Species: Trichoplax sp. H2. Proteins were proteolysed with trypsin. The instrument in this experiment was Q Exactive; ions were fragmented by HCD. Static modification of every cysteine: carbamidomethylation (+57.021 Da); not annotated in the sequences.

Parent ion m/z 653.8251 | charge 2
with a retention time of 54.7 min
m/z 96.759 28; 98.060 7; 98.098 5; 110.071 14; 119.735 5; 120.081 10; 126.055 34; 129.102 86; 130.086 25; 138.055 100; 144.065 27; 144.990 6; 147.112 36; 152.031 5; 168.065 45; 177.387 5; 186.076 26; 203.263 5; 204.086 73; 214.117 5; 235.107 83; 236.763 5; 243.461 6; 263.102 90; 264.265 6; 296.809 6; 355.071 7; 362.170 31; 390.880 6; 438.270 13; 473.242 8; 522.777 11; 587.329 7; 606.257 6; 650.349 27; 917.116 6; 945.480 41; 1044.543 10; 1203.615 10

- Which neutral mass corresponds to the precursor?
  That works out to 1305.636 Da: (m/z − 1.00728) × 2.

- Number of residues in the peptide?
  11 residues long.

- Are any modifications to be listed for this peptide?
  Negative.

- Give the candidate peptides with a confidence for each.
  DFVASHPDYKK [0.99]

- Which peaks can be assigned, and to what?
  110.071 -> H immonium | 120.081 -> F immonium | 129.102 -> y1-18 | 130.086 -> y1-17 | 147.112 -> y1 | 235.107 -> a2 | 263.102 -> b2 | 362.170 -> b3 | 438.270 -> y3 | 473.242 -> y8(2+) | 522.777 -> y9(2+) | 650.349 -> y5 | 945.480 -> y8 | 1044.543 -> y9